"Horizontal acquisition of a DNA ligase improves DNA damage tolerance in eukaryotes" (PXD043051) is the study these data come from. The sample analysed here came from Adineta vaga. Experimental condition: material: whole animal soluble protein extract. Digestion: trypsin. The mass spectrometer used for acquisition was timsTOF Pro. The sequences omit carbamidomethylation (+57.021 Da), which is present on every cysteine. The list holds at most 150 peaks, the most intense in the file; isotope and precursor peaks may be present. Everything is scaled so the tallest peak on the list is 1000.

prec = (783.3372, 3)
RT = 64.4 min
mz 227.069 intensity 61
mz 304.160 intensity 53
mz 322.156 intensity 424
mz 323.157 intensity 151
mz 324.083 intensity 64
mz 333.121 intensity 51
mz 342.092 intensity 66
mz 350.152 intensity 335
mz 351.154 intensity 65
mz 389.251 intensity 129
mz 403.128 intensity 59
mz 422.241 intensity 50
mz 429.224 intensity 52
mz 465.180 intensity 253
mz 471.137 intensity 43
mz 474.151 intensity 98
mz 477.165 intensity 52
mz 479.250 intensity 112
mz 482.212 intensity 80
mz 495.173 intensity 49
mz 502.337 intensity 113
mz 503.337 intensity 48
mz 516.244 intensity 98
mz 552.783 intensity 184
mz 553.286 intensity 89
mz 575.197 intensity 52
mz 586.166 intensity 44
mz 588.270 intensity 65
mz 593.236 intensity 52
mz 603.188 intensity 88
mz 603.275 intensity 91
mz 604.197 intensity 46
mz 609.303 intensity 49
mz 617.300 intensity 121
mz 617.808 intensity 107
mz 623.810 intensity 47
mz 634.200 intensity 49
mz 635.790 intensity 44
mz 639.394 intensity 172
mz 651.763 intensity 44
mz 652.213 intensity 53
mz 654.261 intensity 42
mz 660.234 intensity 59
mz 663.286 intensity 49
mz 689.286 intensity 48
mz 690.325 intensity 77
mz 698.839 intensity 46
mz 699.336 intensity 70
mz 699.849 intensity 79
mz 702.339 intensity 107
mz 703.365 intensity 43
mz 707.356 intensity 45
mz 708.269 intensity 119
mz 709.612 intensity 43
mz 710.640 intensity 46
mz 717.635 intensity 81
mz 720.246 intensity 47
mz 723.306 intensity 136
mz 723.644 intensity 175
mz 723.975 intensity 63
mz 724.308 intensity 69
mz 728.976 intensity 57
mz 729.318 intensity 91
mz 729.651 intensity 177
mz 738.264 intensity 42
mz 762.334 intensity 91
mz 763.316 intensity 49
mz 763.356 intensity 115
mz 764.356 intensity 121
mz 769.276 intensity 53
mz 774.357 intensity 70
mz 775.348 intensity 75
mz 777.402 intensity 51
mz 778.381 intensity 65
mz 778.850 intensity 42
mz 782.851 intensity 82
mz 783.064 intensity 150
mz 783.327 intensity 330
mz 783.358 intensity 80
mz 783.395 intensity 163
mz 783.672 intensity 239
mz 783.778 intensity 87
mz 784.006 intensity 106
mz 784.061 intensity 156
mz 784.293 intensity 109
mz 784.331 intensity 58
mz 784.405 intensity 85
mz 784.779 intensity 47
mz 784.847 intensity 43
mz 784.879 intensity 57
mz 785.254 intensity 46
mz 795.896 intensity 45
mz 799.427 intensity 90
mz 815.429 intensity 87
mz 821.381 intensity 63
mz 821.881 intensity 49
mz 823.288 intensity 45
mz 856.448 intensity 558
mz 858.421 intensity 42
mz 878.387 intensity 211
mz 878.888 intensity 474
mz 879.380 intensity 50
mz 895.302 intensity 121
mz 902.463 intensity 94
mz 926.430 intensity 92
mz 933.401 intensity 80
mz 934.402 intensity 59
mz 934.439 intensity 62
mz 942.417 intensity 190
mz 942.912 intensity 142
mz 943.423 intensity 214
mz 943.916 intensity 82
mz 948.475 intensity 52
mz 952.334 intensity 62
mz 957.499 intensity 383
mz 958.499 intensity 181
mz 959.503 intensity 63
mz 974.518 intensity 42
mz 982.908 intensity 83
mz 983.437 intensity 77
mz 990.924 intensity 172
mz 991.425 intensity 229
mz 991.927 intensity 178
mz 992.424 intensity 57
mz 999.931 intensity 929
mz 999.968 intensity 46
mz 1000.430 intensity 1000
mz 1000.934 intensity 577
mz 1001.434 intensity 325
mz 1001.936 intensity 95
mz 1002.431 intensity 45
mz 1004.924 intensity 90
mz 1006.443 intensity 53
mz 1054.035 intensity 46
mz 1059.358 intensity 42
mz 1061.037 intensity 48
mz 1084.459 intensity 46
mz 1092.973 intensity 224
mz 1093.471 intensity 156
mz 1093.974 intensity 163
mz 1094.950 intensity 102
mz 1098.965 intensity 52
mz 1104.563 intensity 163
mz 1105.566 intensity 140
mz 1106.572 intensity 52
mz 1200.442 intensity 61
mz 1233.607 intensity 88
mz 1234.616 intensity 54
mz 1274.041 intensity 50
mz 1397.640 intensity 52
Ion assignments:
| m/z | ion |
|---|---|
| 389.251 | y3 |
| 502.337 | y4 |
| 639.394 | y5 |
| 799.427 | y6 |
| 856.448 | y7 |
| 957.499 | y8 |
| 479.250 | y8(2+) |
| 1104.563 | y9 |
| 552.783 | y9(2+) |
| 1233.607 | y10 |
| 698.839 | y11(2+) |
| 763.356 | y12(2+) |
| 878.387 | y14(2+) |
| 942.417 | y15(2+) |
| 999.931 | y16(2+) |
| 1092.973 | y17(2+) |
| 350.152 | b2 |
| 465.180 | b3 |
| 593.236 | b4 |
| 708.269 | b5 |
| 823.288 | b6 |
| 952.334 | b7 |
| 690.325 | y11-17(2+) |
| 990.924 | y16-18(2+) |
| 991.425 | y16-17(2+) |
| 1084.459 | y17-17(2+) |
| 322.156 | a2 |
| 323.157 | a2 iso1 |
| 351.154 | b2 iso1 |
| 503.337 | y4 iso1 |
| 553.286 | y9(2+) iso1 |
| 699.336 | y11(2+) iso1 |
| 942.912 | y15(2+) iso1 |
| 958.499 | y8 iso1 |
| 959.503 | y8 iso2 |
| 991.927 | y16-17(2+) iso1 |
| 992.424 | y16-17(2+) iso2 |
| 1000.430 | y16(2+) iso1 |
| 1000.934 | y16(2+) iso2 |
| 1001.434 | y16(2+) iso3 |
| 1093.471 | y17(2+) iso1 |
| 1093.974 | y17(2+) iso2 |
| 1105.566 | y9 iso1 |
| 1106.572 | y9 iso2 |
| 1234.616 | y10 iso1 |
Leading candidate: YWDQDDEYEFTGCHLTVR(me) [85%] / anything else [15%]
Elemental formula: C104H142N26O35S | Precursor mass error: +2.0 ppm | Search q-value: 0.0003 | Neutral mass: 2346.990 Da | Stretches of unproven order: T16-R18